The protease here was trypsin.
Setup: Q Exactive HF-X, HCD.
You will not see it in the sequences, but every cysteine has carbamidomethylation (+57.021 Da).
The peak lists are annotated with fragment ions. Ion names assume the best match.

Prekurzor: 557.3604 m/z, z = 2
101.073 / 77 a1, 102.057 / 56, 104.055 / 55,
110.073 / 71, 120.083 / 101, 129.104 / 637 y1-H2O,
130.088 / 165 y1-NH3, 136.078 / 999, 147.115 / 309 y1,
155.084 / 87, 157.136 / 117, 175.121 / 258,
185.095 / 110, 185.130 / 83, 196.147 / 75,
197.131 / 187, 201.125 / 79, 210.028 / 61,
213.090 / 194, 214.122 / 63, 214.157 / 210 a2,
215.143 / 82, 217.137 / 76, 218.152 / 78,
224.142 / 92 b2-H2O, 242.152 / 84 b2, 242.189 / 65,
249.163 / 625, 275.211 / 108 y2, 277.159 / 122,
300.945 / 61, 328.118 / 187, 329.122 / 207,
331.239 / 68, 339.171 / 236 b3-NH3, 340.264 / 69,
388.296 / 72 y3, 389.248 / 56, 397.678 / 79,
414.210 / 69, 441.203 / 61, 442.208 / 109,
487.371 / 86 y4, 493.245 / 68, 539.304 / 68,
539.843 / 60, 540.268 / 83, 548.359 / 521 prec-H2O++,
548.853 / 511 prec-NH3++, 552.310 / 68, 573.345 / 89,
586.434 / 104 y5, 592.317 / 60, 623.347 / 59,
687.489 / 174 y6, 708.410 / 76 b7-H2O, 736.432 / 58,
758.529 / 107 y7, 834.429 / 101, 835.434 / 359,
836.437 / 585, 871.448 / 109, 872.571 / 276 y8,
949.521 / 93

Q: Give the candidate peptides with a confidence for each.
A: QLNATVVLKK
P(correct): 0.99